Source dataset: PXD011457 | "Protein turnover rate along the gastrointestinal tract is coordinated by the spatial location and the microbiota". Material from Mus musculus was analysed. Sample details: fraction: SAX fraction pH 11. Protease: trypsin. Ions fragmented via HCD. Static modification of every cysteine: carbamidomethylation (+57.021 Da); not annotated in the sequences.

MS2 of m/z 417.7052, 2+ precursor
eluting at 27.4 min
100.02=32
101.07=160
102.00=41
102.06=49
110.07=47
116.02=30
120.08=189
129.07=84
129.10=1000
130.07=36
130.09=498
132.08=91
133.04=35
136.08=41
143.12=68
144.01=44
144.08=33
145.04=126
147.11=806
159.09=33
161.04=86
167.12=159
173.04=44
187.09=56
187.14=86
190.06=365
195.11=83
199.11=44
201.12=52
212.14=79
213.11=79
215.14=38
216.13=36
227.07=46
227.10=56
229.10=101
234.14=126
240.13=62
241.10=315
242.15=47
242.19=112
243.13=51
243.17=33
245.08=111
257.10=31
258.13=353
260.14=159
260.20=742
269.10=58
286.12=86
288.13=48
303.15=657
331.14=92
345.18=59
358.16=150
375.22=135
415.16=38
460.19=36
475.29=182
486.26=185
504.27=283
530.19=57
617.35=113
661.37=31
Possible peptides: {"LCGEDLK": "likely"}
Neutral mass: 833.396 Da
Peaks accounted for: 102.06 (immonium E), 129.10 (y1-H2O), 130.09 (y1-NH3), 133.04 (immonium C(cam)), 147.11 (y1), 242.19 (y2-H2O), 243.17 (y2-NH3), 260.20 (y2), 303.15 (a3), 331.14 (b3), 358.16 (internal-EDL), 375.22 (y3), 460.19 (b4), 486.26 (y4-H2O), 504.27 (y4)